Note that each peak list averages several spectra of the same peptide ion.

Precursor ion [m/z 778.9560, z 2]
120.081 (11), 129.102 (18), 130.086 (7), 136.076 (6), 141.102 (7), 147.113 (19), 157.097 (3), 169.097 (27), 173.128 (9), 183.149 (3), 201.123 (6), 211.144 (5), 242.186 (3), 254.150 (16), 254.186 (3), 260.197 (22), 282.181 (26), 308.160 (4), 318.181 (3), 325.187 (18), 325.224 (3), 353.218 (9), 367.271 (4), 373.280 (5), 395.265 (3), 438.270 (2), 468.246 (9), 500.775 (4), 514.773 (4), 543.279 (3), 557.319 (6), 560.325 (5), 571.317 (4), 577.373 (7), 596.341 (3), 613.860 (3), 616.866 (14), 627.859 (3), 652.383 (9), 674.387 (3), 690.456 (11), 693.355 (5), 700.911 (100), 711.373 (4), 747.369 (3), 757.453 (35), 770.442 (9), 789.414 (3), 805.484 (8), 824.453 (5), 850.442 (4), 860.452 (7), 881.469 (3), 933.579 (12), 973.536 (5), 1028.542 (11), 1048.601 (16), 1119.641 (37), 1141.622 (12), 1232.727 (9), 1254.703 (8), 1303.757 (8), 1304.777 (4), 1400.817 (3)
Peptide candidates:
1. (carb)-LPAIADKDIGFILK [0.99]
Modifications: carbamylation on the N-terminus; Chemical formula: C73H121N17O20; Monoisotopic mass: 1555.8974 Da; Matched intensity: 72%; Bonds covered: 12 of 13; Organism: Escherichia coli; Order not shown by the fragments: G10-F11
Fragment ions:
120.081  F immonium
129.102  a1
130.086  y1-NH3
141.102  internal PA-CO
147.113  y1
157.097  b1
169.097  internal PA
242.186  y2-H2O
254.150  b2
260.197  y2
282.181  internal PAI
318.181  internal IGF
325.187  b3
353.218  internal PAIA
373.280  y3
438.270  b4
468.246  internal PAIAD
560.325  y10²⁺
577.373  y5
596.341  internal PAIADK
616.866  y11²⁺
652.383  y12²⁺
690.456  y6
700.911  y13²⁺
770.442  precursor-NH3²⁺
805.484  y7
933.579  y8
1048.601  y9
1119.641  y10
1232.727  y11
1303.757  y12
1304.777  y12 iso1
1400.817  y13

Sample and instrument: Sample origin: Escherichia coli. Precursors were fragmented using HCD.